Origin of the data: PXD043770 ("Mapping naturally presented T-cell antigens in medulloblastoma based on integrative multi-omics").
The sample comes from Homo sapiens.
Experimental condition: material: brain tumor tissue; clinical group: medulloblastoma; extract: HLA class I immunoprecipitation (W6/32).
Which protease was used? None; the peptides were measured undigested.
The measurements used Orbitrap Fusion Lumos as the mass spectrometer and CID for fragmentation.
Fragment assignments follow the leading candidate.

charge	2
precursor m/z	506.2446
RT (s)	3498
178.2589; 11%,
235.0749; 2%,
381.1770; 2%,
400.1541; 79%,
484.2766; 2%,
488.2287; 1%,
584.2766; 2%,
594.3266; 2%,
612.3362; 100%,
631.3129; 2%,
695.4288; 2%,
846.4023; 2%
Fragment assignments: {"y3": 400.15, "y5": 584.28, "b6": 612.34, "b8": 846.40, "b6-H2O": 594.33, "int. SM(+15.99)": 235.07}
Proposed peptides:
* EAVQAISM(+15.99)F (confidence 90%)
Modified residues: oxidation on M8
Error: +0.4 ppm
Share of listed intensity explained: 90%